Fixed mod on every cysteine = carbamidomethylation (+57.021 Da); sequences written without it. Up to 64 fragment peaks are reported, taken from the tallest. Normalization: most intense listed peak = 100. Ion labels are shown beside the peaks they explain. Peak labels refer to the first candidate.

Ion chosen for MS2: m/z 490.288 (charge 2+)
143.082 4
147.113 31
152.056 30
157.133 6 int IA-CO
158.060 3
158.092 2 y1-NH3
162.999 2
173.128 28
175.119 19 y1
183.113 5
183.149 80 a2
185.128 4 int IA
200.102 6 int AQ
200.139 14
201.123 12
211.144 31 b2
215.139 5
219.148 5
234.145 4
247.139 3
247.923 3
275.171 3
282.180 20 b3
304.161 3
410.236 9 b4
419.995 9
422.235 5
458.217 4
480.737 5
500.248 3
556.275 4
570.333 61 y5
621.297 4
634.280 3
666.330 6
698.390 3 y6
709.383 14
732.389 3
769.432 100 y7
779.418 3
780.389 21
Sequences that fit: {"PIAQPLANR": "strong, 95%"}
PTMs: none | Molecular formula: C43H74N14O12 | Bonds covered: 4 of 8 | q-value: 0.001 | Protein: Putative H/ACA ribonucleoprotein complex subunit 2-like protein (Y48A6B.3, Q9XXD4) | Protein positions: 41-49 | Organism: Caenorhabditis elegans | Order not shown by the fragments: P1-I2, P5-N8

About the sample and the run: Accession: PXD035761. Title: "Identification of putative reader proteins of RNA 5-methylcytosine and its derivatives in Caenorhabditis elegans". The sample under study is from Caenorhabditis elegans. Sample conditions: material: whole worm lysate, RNA bait pulldown; time: gravid adult; medium: NGM plates with E. coli HB101. Enzyme: trypsin. Run on Q Exactive. Fragment peaks have been charge-reduced to 1+ wherever their charge could be determined.